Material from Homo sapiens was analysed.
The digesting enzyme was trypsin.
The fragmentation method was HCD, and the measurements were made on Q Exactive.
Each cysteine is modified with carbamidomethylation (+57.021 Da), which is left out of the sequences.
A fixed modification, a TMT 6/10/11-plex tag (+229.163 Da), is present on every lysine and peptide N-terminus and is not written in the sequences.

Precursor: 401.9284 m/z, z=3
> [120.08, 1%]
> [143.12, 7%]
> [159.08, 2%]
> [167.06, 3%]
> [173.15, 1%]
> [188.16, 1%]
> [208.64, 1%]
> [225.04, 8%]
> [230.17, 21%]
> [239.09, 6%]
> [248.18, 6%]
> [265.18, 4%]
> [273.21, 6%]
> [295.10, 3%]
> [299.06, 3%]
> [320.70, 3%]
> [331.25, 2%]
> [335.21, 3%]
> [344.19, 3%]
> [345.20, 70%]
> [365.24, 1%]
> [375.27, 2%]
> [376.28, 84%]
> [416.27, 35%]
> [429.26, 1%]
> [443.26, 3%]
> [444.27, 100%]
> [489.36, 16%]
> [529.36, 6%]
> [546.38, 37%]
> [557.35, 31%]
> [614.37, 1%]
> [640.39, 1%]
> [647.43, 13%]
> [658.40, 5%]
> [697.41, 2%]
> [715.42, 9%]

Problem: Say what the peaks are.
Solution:
376.28: y1
489.36: y2
546.38: y3
647.43: y4
345.20: b1
444.27: b2
557.35: b3
658.40: b4
715.42: b5
265.18: y3-NH3^2
640.39: b4-H2O
697.41: b5-H2O
416.27: a2
529.36: a3
159.08: int(TG)
230.17: whole tag

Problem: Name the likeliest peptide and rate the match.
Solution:
1. DVITGLK 99%

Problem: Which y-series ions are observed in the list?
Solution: y1, y2, y3 and y4.

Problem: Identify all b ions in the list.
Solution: b1, b2, b3, b4 and b5.